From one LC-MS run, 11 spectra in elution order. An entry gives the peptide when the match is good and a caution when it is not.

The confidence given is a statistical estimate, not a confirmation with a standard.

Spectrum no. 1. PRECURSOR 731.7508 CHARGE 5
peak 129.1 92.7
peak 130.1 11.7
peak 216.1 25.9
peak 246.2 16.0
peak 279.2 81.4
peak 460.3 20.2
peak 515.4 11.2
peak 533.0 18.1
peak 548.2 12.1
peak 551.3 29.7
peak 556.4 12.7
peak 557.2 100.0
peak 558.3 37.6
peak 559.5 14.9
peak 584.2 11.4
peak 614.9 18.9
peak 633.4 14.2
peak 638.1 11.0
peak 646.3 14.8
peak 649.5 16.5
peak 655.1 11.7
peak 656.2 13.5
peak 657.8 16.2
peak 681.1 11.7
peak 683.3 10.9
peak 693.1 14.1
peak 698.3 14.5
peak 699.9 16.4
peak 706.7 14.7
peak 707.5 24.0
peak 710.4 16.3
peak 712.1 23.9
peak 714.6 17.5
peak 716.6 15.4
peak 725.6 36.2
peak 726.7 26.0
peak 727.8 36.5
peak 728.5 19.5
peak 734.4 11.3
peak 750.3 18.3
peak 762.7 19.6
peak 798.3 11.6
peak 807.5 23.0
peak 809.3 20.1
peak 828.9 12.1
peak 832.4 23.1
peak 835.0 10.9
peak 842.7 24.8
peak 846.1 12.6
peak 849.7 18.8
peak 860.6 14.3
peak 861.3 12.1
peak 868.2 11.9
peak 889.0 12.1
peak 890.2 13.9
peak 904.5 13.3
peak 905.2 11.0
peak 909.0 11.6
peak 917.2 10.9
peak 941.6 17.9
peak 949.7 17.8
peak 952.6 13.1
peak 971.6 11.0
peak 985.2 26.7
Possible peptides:
  SKGSESEKPGNGAPESAAATEKNEKPDDDAVPPSTR as its M+1 isotope | 98%
Mods: none | Molecular formula: C149H241N45O62 | Calculated mass: 3652.7089 Da | Bond coverage: 6 of 35 | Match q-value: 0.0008 | Residues whose order the peaks leave open: S1-K2, G3-N11, G12-A17, A18-E24, K25-V31, P33-R36
What each peak is:
216.1  b2
279.2  y5 2+
460.3  y4
551.3  b11 2+
557.2  y5
558.3  y5 iso1
649.5  y12 2+
710.4  y7-NH3
807.5  b17 2+

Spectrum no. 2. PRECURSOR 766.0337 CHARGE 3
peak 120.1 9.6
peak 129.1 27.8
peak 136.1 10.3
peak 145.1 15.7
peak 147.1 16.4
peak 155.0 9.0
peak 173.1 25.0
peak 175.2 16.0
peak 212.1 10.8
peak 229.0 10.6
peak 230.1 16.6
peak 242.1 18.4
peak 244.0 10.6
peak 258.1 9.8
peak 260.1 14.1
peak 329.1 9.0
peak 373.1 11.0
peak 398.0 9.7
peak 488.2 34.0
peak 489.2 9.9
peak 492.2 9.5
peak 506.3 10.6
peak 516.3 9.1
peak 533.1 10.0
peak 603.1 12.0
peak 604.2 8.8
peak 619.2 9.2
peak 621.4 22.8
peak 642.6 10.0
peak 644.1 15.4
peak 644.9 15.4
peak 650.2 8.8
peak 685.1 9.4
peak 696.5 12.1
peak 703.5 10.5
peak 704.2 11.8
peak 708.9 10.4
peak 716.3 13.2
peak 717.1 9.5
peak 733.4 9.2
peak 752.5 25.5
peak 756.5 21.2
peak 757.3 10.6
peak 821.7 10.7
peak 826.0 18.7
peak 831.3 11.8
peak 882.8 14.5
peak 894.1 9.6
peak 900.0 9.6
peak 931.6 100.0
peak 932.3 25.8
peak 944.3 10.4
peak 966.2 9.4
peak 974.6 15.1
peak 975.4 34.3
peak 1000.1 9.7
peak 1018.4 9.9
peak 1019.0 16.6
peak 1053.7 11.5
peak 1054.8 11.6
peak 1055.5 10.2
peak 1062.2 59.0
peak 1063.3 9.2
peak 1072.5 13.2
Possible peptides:
  ATSSSPNFSSGAEKLDLDGQAGR as its M+1 isotope | 99%
Mods: none | Molecular formula: C94H151N29O38 | Calculated mass: 2294.0775 Da | Bond coverage: 15 of 22 | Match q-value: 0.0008 | Residues whose order the peaks leave open: A1-T2, S10-E13, G19-G22
What each peak is:
120.1  imm. F
145.1  a2
155.0  b2-H2O
173.1  b2
175.2  y1
260.1  b3
488.2  y5
489.2  y5 iso1
603.1  y6
708.9  y14 2+
716.3  y7
752.5  y15 2+
826.0  y16 2+
831.3  y8
882.8  y17 2+
931.6  y18 2+
944.3  y9
975.4  y19 2+
1018.4  y20 2+
1055.5  y10-NH3
1062.2  y21 2+
1072.5  y10

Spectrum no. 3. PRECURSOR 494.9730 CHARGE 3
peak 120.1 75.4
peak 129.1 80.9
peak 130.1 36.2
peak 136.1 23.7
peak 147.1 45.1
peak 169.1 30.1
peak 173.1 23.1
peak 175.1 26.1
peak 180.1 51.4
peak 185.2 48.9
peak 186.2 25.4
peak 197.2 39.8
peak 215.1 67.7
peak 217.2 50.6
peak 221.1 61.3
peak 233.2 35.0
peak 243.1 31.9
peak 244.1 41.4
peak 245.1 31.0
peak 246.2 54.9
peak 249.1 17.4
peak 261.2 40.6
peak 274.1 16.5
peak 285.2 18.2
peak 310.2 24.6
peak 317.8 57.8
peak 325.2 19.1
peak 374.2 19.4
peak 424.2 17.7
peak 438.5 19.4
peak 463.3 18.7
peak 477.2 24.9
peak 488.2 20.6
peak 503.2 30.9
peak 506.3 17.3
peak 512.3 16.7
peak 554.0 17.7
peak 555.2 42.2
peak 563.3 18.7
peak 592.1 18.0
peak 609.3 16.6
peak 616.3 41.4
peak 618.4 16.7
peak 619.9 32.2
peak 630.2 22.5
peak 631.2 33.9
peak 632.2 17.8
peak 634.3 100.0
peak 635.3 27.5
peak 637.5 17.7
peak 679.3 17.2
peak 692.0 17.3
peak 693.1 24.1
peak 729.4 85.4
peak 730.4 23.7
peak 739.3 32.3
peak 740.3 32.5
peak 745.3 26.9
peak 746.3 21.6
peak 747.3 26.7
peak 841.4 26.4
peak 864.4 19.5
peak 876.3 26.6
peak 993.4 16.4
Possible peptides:
  PFLNGLTGKPVLVK | 99%
Mods: none | Molecular formula: C71H119N17O17 | Calculated mass: 1481.8970 Da | Bond coverage: 4 of 13 | From protein: Small nuclear ribonucleoprotein F (SmF, Q24297) | Residues whose order the peaks leave open: P1-N4, G5-L6, T7-L12
What each peak is:
120.1  imm. F
129.1  y1-H2O
147.1  y1
217.2  a2
246.2  y2
506.3  y10 2+
512.3  b5-NH3
554.0  b11-H2O 2+
563.3  y11 2+ or b11 2+
619.9  y12 2+ or b12 2+
841.4  y8

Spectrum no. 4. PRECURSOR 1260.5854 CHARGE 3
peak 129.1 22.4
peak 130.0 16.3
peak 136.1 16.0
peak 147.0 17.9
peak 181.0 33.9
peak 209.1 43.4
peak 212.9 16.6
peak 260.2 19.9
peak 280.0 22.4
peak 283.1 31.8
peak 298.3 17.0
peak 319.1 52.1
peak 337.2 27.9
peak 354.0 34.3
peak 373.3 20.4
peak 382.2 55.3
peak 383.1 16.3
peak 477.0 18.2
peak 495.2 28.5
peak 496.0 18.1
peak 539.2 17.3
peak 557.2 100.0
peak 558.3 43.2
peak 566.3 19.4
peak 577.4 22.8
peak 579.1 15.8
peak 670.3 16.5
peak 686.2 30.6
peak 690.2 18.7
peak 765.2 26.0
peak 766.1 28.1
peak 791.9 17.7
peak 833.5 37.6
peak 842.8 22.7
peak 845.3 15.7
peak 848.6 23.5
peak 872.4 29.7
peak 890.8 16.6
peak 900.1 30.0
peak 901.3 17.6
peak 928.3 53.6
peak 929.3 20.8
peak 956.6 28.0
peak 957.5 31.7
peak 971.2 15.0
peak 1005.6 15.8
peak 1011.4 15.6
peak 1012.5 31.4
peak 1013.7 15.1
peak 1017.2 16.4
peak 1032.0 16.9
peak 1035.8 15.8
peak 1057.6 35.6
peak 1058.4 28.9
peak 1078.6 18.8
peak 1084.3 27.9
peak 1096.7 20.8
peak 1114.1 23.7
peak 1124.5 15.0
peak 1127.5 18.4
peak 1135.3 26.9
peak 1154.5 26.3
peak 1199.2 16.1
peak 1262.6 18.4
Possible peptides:
  HAQGGQWYGVDINKEDISDNYEQC[Carbamidomethyl]VWEPSIIK as its M+1 isotope | 95%
Mods: carbamidomethylation on C24 | Molecular formula: C167H244N44O55S | Calculated mass: 3777.7369 Da | Bond coverage: 15 of 31 | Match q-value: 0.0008 | From protein: T-complex protein 1 subunit eta (CCT7, Q9VHL2) | Residues whose order the peaks leave open: H1-A2, G4-Q6, G9-V10, D11-D16, S18-D19, N20-Q23, C24-V25, P28-I30
What each peak is:
129.1  y1-H2O
136.1  imm. Y
147.0  y1
181.0  a2
209.1  b2
260.2  y2
337.2  b3
539.2  y5-H2O
557.2  y5
558.3  y5 iso1
566.3  y9 2+
579.1  b6
686.2  y6
765.2  b7
833.5  y13 2+
872.4  y7
890.8  y14 2+ or b16-H2O 2+
900.1  b16 2+
928.3  b8
929.3  b8 iso1
956.6  b17 2+
1005.6  y25 3+
1032.0  b26 3+
1057.6  b19 2+
1084.3  b10

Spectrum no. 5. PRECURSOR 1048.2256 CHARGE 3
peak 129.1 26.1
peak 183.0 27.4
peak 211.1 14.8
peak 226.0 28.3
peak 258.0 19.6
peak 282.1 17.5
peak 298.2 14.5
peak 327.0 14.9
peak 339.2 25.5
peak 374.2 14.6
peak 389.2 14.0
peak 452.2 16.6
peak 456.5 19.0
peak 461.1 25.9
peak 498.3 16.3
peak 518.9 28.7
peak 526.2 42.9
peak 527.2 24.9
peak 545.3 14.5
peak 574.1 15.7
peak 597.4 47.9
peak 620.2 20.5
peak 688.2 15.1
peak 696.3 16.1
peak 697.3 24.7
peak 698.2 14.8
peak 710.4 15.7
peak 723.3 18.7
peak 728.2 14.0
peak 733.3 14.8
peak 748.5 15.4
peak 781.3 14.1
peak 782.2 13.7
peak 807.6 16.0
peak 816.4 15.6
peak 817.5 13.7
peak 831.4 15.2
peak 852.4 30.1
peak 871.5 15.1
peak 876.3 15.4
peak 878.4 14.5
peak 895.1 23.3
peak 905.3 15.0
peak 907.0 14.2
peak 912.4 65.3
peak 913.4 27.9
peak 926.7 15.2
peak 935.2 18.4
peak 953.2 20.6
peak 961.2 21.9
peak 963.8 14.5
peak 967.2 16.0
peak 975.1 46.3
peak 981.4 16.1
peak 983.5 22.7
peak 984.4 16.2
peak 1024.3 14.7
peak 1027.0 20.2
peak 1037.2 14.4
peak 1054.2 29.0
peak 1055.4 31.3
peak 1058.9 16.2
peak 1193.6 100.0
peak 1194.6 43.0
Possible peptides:
  HADAMPSAATTPTPISTANLPLAPQIISVQK as its M+1 isotope | 90%
Mods: none | Molecular formula: C138H229N37O44S | Calculated mass: 3140.6540 Da | Bond coverage: 11 of 30 | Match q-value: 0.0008 | From protein: BRCA2-interacting transcriptional repressor EMSY (EMSY, Q9VQ58) | Residues whose order the peaks leave open: H1-M5, P6-A8, P12-L20, P21-L22, P24-I26, V29-K31
What each peak is:
258.0  y2-NH3
374.2  y3
461.1  y4
526.2  b5
574.1  y5
597.4  y11 2+
781.3  b8
852.4  b9
912.4  y8
913.4  y8 iso1
935.2  b10-H2O
953.2  b10
975.1  b20 2+
983.5  y9
984.4  y9 iso1
1054.2  b11
1193.6  y11
1194.6  y11 iso1

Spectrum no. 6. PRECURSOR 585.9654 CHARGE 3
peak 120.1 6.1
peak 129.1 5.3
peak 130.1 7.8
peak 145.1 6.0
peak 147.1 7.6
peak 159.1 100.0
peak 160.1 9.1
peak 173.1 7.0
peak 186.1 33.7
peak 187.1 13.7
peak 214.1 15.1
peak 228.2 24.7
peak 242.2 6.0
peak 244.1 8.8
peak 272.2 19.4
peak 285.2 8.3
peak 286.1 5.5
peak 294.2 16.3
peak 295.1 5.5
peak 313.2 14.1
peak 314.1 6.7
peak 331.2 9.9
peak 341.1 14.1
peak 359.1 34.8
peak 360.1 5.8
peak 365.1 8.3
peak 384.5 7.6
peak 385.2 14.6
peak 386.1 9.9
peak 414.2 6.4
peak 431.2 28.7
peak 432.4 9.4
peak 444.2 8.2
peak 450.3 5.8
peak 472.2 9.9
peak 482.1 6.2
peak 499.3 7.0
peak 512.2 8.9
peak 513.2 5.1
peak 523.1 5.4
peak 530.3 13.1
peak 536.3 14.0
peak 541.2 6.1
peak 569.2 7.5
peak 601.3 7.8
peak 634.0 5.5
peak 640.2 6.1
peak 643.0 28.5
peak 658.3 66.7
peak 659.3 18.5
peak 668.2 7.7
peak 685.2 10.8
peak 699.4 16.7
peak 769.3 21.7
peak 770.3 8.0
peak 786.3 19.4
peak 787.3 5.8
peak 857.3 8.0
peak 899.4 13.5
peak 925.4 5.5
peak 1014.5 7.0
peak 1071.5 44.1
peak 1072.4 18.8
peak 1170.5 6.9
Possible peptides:
  N[Deamidated]GWINVGDLQGAVHFK | 95%
Mods: deamidation on N1 | Molecular formula: C80H118N22O23 | Calculated mass: 1754.8740 Da | Bond coverage: 14 of 15 | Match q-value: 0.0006 | Residues whose order the peaks leave open: N1-G2
What each peak is:
120.1  imm. F
130.1  y1-NH3
145.1  a2
147.1  y1
159.1  imm. W
173.1  b2
294.2  y2
341.1  b3-H2O
359.1  b3
360.1  b3 iso1
414.2  y3-NH3
431.2  y3
444.2  a4
450.3  y8 2+
472.2  b4
512.2  y4-H2O
530.3  y4
536.3  y10 2+
601.3  y5
640.2  y6-H2O
643.0  y12 2+
658.3  y6
659.3  y6 iso1
668.2  b6-NH3
685.2  b6
699.4  y13 2+
769.3  y7-NH3
770.3  y7-NH3 iso1
786.3  y7
787.3  y7 iso1
857.3  b8
899.4  y8
1014.5  y9
1071.5  y10
1072.4  y10 iso1
1170.5  y11

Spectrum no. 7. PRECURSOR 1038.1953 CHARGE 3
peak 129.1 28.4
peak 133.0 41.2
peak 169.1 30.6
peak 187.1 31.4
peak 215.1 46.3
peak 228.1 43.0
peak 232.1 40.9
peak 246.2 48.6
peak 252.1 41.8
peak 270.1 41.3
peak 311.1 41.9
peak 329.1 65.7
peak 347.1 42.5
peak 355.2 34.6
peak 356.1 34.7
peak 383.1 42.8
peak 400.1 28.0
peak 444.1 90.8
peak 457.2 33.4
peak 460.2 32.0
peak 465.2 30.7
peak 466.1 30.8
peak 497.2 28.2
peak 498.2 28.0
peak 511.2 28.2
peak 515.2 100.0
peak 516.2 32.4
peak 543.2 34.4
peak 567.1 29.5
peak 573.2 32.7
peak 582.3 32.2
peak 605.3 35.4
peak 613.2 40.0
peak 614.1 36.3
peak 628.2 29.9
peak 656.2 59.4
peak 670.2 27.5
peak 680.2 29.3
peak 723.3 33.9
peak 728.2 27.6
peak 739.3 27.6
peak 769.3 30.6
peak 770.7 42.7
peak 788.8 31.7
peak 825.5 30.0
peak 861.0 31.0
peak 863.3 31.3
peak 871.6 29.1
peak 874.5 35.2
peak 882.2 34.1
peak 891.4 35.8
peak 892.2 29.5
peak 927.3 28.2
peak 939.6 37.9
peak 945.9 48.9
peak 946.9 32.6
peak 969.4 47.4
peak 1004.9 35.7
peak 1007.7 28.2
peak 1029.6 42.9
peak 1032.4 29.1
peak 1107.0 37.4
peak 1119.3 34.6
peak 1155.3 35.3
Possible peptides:
  LNTMLLEC[Carbamidomethyl]ERPALETDQESLIIVPN[Deamidated]GR | 98%
Mods: carbamidomethylation on C8 and deamidation on N25 | Molecular formula: C132H222N36O46S2 | Calculated mass: 3111.5580 Da | Bond coverage: 13 of 26 | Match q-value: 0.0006 | From protein: Anillin (scra, Q9V4P1) | Residues whose order the peaks leave open: L1-N2, T3-M4, L6-E9, P11-Q17, S19-L20, G26-R27
What each peak is:
228.1  b2
232.1  y2
329.1  b3 or y3-H2O
347.1  y3
444.1  y4
460.2  b4
543.2  y5
573.2  b5
656.2  y6
670.2  y18 3+ or b11-H2O 2+
769.3  y7
927.3  y17 2+
969.4  y9
1004.9  y18 2+
1007.7  b17 2+
1032.4  prec-H2O 3+

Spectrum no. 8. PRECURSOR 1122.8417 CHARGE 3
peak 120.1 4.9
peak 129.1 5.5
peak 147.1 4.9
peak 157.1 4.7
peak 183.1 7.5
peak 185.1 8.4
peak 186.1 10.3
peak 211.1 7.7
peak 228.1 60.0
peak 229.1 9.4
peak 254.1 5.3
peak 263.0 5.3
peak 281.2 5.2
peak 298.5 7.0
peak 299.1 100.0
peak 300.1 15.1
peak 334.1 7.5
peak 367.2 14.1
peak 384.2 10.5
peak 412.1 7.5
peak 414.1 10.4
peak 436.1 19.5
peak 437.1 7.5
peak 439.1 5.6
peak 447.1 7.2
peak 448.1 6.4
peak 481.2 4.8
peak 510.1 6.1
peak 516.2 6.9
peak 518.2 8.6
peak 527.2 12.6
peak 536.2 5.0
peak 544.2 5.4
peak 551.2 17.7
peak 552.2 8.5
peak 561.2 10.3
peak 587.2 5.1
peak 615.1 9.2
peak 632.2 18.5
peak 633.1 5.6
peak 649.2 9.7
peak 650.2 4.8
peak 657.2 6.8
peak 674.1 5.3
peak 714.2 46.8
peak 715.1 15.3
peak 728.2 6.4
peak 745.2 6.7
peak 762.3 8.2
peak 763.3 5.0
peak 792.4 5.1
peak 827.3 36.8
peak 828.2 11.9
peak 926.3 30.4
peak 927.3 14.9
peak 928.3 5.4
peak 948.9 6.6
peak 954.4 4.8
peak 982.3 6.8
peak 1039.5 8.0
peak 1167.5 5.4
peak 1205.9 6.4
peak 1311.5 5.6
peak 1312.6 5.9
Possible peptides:
  INAIDFAPN[Deamidated]GEHLISC[Carbamidomethyl]SEDDQIVIYDC[Carbamidomethyl]EK | 65%
  anything else | 35%
What each peak is:
120.1  imm. F
129.1  y1-H2O
147.1  y1
211.1  b2-NH3
228.1  b2
281.2  b3-H2O
299.1  b3
384.2  a4
412.1  b4
414.1  y6 2+
436.1  y3
437.1  y3 iso1
510.1  b5-NH3
527.2  b5
551.2  y4
552.2  y4 iso1
657.2  b6-NH3
714.2  y5
715.1  y5 iso1
745.2  b7
827.3  y6
828.2  y6 iso1
926.3  y7
927.3  y7 iso1
1039.5  y8
1167.5  y9
1205.9  y20 2+
1311.5  y22 2+

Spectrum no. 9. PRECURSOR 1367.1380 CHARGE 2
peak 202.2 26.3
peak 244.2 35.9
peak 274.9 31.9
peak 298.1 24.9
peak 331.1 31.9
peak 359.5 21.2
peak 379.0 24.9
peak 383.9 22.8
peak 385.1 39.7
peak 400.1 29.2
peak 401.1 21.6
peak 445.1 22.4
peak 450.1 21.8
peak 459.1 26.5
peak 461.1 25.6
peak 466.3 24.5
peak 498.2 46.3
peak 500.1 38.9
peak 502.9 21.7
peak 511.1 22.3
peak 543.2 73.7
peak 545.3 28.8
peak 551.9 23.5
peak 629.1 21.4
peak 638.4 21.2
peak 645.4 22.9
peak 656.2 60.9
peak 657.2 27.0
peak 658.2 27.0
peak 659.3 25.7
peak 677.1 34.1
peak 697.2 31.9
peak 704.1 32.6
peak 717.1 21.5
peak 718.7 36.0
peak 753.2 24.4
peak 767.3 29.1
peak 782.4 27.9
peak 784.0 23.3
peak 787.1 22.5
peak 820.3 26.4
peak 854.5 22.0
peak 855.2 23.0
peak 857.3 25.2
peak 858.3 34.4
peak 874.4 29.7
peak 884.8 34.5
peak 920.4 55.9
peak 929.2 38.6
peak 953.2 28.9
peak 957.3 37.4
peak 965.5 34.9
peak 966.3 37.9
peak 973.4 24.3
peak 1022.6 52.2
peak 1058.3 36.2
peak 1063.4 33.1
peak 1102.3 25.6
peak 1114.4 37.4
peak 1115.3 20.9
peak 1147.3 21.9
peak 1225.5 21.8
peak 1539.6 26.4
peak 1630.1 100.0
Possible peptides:
  SGGELVLPEALEDLMDLEDQDAGGMK as its M+1 isotope | 40%
  SRSPLPC[Carbamidomethyl]SHSDNELKC[Carbamidomethyl]FATHFNK as its M+1 isotope | 10%
  anything else | 50%
What each peak is for the leading candidate:
202.2  b3
331.1  b4
445.1  y5-H2O
543.2  b6
638.4  b7-H2O
656.2  b7
657.2  b7 iso1
753.2  b8
854.5  a9
1063.4  y10

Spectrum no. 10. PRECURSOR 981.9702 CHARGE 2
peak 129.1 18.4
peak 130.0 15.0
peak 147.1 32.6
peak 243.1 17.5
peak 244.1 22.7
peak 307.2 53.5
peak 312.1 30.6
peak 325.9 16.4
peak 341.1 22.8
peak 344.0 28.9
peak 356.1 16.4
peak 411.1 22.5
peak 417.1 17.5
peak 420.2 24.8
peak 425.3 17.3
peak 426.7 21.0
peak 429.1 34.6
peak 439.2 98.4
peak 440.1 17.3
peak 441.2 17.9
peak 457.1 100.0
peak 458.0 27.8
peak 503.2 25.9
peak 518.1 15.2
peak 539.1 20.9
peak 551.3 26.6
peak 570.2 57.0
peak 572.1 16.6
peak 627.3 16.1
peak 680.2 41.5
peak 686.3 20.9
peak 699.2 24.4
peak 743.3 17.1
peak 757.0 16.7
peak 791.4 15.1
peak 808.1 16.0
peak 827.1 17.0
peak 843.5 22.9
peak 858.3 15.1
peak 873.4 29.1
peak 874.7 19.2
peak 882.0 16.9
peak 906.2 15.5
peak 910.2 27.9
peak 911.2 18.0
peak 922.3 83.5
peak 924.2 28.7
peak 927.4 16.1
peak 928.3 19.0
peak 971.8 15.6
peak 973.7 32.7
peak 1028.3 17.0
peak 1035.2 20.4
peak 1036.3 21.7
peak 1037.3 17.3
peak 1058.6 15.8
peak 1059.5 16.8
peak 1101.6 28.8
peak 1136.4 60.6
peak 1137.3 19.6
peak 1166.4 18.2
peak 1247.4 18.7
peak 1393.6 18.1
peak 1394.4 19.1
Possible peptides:
  C[Pyro-carbamidomethyl]ISLIEQTINQEMLC[Carbamidomethyl]K | 65%
  anything else | 35%
What each peak is:
129.1  y1-H2O
147.1  y1
307.2  y2
344.0  b3
420.2  y3
429.1  a4
439.2  b4-H2O
440.1  b4-H2O iso1
457.1  b4
458.0  b4 iso1
518.1  y8 2+
551.3  y4
570.2  b5
680.2  y5
699.2  b6
922.3  y7
928.3  b8
1136.4  y9
1137.3  y9 iso1
1393.6  y11
1394.4  y11 iso1

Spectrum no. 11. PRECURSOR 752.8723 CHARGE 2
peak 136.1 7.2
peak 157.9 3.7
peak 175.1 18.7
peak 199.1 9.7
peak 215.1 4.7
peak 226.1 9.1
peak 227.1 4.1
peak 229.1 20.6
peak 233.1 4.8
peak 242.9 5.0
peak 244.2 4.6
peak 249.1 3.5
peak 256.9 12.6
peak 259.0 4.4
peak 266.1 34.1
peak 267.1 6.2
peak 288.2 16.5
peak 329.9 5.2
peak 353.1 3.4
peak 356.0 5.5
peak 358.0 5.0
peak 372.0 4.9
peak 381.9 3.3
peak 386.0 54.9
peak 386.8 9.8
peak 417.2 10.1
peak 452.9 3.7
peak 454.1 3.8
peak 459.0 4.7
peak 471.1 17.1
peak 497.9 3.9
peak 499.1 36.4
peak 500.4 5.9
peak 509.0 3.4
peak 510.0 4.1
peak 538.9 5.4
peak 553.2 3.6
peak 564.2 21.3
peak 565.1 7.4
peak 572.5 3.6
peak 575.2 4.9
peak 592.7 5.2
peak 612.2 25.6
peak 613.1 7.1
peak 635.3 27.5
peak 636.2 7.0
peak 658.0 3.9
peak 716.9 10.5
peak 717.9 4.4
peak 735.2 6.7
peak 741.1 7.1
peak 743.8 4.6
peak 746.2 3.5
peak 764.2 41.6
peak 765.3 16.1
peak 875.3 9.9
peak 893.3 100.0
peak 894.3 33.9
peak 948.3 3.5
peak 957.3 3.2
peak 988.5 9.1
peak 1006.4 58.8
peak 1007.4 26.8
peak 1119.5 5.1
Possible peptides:
  C[Pyro-carbamidomethyl]LEILEEAFELR | 75%
  anything else | 25%
What each peak is:
157.9  y1-NH3
175.1  y1
229.1  a2
256.9  b2
288.2  y2
358.0  a3
386.0  b3
386.8  b3 iso1
417.2  y3
471.1  a4
499.1  b4
564.2  y4
565.1  y4 iso1
612.2  b5
613.1  b5 iso1
635.3  y5
636.2  y5 iso1
743.8  prec-H2O 2+
746.2  y6-H2O
764.2  y6
765.3  y6 iso1
875.3  y7-H2O
893.3  y7
894.3  y7 iso1
1006.4  y8
1007.4  y8 iso1
1119.5  y9

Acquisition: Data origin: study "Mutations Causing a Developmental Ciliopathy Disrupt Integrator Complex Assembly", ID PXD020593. Species in the dataset: Drosophila melanogaster and Homo sapiens. The study identifies INTS13 germline variants in families with an oral-facial-digital ciliopathy and tests how they affect Integrator complex assembly. These runs are affinity pull-downs from nuclear extracts of S2 cells expressing tagged wild-type INTS13, the two patient-derived INTS13 variants, or INTS15, compared with control pull-downs, to identify co-purifying Integrator subunits. Experimental condition: strain: S2. Proteins were digested with trypsin. Instrument = Orbitrap Fusion. The fragment scans are low resolution (about ±0.5 m/z).